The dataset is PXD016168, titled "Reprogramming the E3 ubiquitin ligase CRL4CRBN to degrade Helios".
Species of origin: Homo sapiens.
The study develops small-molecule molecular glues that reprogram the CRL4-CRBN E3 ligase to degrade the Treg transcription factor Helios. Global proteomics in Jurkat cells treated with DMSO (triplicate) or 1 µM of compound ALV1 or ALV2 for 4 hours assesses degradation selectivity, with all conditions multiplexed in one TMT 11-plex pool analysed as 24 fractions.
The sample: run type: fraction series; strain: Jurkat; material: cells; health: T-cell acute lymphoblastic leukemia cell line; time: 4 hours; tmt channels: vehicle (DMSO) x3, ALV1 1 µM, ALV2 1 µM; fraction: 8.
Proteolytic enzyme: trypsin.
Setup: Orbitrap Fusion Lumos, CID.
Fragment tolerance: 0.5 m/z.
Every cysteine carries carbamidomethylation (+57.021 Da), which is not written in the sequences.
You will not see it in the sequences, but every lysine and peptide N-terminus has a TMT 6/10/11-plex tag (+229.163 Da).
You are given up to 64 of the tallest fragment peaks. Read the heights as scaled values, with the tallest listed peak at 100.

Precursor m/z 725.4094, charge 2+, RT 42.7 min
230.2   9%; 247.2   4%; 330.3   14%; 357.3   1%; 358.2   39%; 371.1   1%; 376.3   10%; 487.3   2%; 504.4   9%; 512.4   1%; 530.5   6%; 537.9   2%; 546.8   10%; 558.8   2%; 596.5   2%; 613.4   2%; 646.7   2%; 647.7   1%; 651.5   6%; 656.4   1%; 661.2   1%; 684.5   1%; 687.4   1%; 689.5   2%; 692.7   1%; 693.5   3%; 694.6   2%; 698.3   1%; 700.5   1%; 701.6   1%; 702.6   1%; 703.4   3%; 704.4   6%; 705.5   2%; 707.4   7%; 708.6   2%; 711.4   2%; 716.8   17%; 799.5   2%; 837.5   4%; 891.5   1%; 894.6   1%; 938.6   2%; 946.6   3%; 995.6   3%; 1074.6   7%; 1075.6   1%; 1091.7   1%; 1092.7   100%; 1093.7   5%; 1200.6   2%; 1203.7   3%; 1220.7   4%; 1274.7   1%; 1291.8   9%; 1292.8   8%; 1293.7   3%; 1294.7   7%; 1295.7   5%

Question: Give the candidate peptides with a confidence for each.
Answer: QPGTDAFQK (prob. 0.99)

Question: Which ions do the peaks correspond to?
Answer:
330.3,a1
358.2,b1
376.3,y1
504.4,y2
546.8,y8++
613.4,b4
651.5,y3
704.4,y4-H2O
716.8,p-H2O++
799.5,b6
837.5,y5
938.6,y6
946.6,b7
995.6,y7
1092.7,y8
1093.7,y8 isotope

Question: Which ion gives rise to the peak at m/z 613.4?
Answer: The identity of the m/z 613.4 peak is b4: the first 4 residues (QPGT), charge 1+.